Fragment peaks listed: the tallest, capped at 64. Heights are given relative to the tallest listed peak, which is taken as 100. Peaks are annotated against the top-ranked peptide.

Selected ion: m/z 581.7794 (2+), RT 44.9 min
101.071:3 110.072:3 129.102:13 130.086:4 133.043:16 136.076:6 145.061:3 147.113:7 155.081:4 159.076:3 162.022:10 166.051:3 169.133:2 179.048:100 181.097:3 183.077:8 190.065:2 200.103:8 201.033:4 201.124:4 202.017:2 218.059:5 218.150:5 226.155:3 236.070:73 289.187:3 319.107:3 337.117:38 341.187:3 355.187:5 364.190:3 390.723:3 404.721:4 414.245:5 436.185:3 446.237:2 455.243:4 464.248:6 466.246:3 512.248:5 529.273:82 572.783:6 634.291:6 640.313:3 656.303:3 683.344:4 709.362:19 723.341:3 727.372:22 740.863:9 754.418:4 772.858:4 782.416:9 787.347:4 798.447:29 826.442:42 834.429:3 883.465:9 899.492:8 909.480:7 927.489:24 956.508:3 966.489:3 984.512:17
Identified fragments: {"133.043": "immonium C(cam)", "145.061": "int. SG", "159.076": "int. TG", "179.048": "y1", "201.124": "int. TV", "218.059": "y2-H2O", "236.070": "y2", "319.107": "y3-H2O", "337.117": "y3", "355.187": "b7-H2O++", "364.190": "b7++", "404.721": "b8-H2O++", "414.245": "b4", "436.185": "y4", "455.243": "b9-H2O++", "464.248": "b9++", "512.248": "b5-NH3", "529.273": "b5", "634.291": "y6", "709.362": "b7-H2O", "727.372": "b7", "798.447": "a8", "826.442": "b8", "899.492": "a9", "909.480": "b9-H2O", "927.489": "b9", "984.512": "b10"}
Possible sequences:
- RSGLDPTVTGC[Carbamidomethyl], secure
Calculated mass: 1161.5448 Da
Precursor error: -0.5 ppm
Matched intensity: 76%
Source protein: Thioredoxin reductase 2, mitochondrial (TXNRD2, Q9NNW7)
Protein positions: 512-522
Species: Homo sapiens
Measured neutral mass: 1161.544 Da
Residues the ladder does not order: R1-L4, P6-T7

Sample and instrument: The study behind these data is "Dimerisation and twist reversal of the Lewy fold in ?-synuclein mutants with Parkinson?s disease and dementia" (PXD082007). The biological material was derived from Homo sapiens. The sample: material: brain; extract: sarkosyl-insoluble fraction; method: label-free LC-MS/MS, Q Exactive Plus. The digesting enzyme was trypsin. The experiment used HCD for fragmentation.